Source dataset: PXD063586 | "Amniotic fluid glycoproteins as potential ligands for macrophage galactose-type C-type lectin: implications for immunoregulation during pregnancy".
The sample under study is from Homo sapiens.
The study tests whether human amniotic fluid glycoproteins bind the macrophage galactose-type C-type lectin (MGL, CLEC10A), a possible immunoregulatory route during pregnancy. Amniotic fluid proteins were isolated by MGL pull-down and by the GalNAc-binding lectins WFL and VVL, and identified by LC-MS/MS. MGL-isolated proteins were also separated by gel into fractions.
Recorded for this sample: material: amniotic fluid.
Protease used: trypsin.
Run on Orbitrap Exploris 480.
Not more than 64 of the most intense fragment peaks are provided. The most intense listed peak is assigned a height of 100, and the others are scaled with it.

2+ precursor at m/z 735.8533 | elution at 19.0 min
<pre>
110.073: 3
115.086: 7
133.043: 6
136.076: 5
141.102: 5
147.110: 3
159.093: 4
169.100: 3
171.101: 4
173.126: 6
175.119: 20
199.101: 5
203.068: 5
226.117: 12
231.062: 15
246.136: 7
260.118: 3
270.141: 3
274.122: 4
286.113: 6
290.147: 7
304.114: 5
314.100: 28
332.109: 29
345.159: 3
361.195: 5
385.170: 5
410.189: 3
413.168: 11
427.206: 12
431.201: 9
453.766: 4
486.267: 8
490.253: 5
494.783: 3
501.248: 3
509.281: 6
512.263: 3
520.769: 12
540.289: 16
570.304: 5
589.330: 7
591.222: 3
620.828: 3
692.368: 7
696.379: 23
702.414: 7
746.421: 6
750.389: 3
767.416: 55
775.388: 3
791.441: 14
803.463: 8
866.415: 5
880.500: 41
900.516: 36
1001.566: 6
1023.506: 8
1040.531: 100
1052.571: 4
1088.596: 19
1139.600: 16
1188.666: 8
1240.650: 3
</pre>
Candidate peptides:
1. DDTVC[+57.0215]LAK[+27.9949]LHDR | fairly confident, 90%
Elemental formula: C60H99N19O22S | Theoretical neutral mass: 1469.6933 Da | Protein match: Serotransferrin (TF, P02787) | Residues: 652-663
Interpreted peaks:
110.073 imm(H)
133.043 imm(C(cam))
175.119 y1
203.068 a2
231.062 b2
274.122 int. C[+57.0215]L
290.147 y2
304.114 a3
314.100 b3-H2O
332.109 b3
345.159 int. C[+57.0215]LA
413.168 b4-H2O
427.206 y3
501.248 int. C[+57.0215]LAK[+27.9949]
520.769 y8²⁺
540.289 y4
570.304 y9²⁺
620.828 y10²⁺
696.379 y5
750.389 y6-NH3
767.416 y6
880.500 y7
1023.506 y8-NH3
1040.531 y8
1139.600 y9
1240.650 y10